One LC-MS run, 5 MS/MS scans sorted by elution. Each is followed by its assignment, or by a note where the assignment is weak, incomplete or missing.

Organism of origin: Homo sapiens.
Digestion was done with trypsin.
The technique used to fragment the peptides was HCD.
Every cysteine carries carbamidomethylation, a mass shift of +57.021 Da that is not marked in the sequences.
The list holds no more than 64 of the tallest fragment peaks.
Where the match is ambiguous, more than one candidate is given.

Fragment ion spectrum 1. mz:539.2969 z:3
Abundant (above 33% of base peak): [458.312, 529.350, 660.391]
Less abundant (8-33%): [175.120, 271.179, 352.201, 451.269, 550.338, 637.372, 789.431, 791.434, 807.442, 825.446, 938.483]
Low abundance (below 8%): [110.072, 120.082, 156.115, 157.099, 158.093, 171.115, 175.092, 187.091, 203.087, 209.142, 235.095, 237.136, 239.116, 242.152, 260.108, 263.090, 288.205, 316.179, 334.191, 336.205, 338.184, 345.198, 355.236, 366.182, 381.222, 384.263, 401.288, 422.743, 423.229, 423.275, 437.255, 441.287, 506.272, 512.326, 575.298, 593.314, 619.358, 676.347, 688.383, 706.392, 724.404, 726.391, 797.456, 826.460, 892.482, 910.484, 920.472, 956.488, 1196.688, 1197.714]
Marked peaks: y5 (529.350); y4 (458.312); y6 (660.391); b3 (352.201); b8-18 (807.442); b4 (451.269); y1 (175.120); b5 (550.338); y7 (791.434); b6 (637.372); y2-17 (271.179); b9-18 (938.483); b8 (825.446); y2 (288.205); Imm-H (110.072); y3 (401.288); b9 (956.488); AGL internal (242.152); HV internal (237.136); THV internal (338.184); b3-18 (334.191); b7-18 (706.392); THVV internal (437.255); b6-18 (619.358); a4 (423.275); TH internal (239.116); MAG internal (260.108); y4-17 (441.287); MM-28 internal (235.095); MA internal (203.087); y5-17 (512.326); HV-28 internal (209.142); MA-28 internal (175.092); y8 (892.482); HVV internal (336.205); AGLL internal (355.236); MM internal (263.090); y1-17 (158.093); b7 (724.404); a8 (797.456); y3-17 (384.263); GL internal (171.115)
Rank 1: ITHVVSSTMMAGLLR (0.99)
Calculated mass: 1614.8586 Da
Mass error: +6.4 ppm
Order taken from the database: I1-H3

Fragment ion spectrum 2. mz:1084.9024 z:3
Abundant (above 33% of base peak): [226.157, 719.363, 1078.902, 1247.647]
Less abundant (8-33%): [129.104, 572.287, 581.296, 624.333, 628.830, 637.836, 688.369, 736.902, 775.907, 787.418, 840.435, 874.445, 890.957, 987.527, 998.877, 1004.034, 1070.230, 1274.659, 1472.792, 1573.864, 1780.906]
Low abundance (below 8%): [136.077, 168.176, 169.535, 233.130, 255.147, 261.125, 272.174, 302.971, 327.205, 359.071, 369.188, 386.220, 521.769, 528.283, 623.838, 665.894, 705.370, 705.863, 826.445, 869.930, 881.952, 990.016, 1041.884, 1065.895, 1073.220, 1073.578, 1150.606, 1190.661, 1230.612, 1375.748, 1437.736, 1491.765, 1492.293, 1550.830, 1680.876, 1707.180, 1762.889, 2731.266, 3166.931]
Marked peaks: y11 (1247.647); parent-18(3+) (1078.902); b11(2+) (719.363); PK internal (226.157); y13 (1472.792); b9-18(2+) (572.287); y25(3+) (998.877); y13(2+) (736.902); y7 (787.418); b10(2+) (637.836); b10-18(2+) (628.830); b13(2+) (840.435); y8 (874.445); b12(2+) (775.907); b14(2+) (890.957); b10 (1274.659); b9(2+) (581.296); y11(2+) (624.333); b14 (1780.906); y12(2+) (688.369); y9 (987.527); y14 (1573.864); b14-18 (1762.889); b4 (528.283); TPK internal (327.205); PY internal (261.125); y26(3+) (1041.884); b11 (1437.736); b12 (1550.830); y17(2+) (990.016); y2 (272.174); y2-17 (255.147); y10 (1150.606); y12 (1375.748); b14-18(2+) (881.952); y11-17 (1230.612); y3 (386.220); b8-18(2+) (521.769); Imm-Y (136.077); PY-28 internal (233.130); y3-17 (369.188)
Rank 1: EEIRHFTFTLYLETPKPYISSSNLNPR (0.99)
Calculated mass: 3251.6615 Da
Mass error: +7.3 ppm
Order taken from the database: I3-R4, H5-T9, S21-L24, P26-R27

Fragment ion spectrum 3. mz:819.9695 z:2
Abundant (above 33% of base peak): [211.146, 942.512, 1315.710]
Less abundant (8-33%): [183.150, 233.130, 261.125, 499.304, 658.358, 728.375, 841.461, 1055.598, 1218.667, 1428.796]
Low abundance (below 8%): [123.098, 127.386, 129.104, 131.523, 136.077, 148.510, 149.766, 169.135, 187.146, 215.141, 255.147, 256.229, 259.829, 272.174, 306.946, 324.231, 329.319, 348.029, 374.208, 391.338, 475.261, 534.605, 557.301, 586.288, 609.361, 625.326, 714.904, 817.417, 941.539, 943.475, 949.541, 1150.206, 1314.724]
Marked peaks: y11 (1315.710); b2 (211.146); y8 (942.512); y11(2+) (658.358); y9 (1055.598); PY internal (261.125); a2 (183.150); y10 (1218.667); PY-28 internal (233.130); y7 (841.461); y4 (499.304); y6 (728.375); y12 (1428.796); Imm-Y (136.077); y2 (272.174); b3 (324.231); PYIT internal (475.261); y12(2+) (714.904); y2-17 (255.147); IT-28 internal (187.146); IT internal (215.141)
Rank 1: LPIPYITINN(deam)LNPR (0.80); or LPIPYITIN(deam)NLNPR (0.15)
These differ only in where the modification sits.

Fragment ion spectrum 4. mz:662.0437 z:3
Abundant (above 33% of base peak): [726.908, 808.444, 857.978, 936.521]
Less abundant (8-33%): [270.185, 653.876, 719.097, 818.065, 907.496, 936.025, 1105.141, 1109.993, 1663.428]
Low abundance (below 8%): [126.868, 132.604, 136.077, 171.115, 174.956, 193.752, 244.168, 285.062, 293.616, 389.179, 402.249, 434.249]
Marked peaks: y12(2+) (808.444); y13(2+) (857.978); y11(2+) (726.908); y15(2+) (936.025); b3 (270.185); y14(2+) (907.496); y3 (402.249); Imm-Y (136.077); b2 (171.115)
Rank 1: LGVVYFLQYIRETNIR (0.90)
Calculated mass: 1983.0942 Da
Mass error: +7.6 ppm
Order taken from the database: F6-T13, N14-R16

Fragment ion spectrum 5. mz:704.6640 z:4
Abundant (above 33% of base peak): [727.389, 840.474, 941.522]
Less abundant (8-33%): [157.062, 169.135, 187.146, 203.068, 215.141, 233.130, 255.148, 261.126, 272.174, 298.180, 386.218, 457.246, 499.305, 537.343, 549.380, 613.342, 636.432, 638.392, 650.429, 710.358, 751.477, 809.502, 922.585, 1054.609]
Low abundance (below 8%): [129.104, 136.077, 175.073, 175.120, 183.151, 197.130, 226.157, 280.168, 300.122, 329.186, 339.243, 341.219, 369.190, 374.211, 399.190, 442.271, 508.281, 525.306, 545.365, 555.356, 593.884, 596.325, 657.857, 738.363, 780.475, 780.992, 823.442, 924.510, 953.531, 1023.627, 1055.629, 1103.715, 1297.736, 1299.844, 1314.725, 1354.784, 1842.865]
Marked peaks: y6 (727.389); y8 (941.522); y7 (840.474); PVTLNL internal (638.392); y5 (613.342); PY internal (261.126); PKLPI internal (549.380); y2 (272.174); PY-28 internal (233.130); y4 (499.305); PV-28 internal (169.135); y3 (386.218); y9 (1054.609); TL-28 internal (187.146); b2 (203.068); TL internal (215.141); PVT internal (298.180); y2-17 (255.148); y6-17 (710.358); a2 (175.073); PVTLN internal (525.306); b9 (953.531); IPY internal (374.211); PVT-18 internal (280.168); y11 (1314.725); y3-17 (369.190); Imm-Y (136.077); PK internal (226.157); y7-17 (823.442); b3 (300.122); TLNL internal (442.271); TLN internal (329.186); PV internal (197.130); y5-17 (596.325); LNL internal (341.219); LPK internal (339.243); b4 (399.190); y1 (175.120)
Rank 1: SDPVTLNLLPKLPIPYITINNLNPR (0.99)
Calculated mass: 2814.6008 Da
Mass error: +9.3 ppm
Order taken from the database: S1-D2, T5-L9, P10-I14, P15-Y16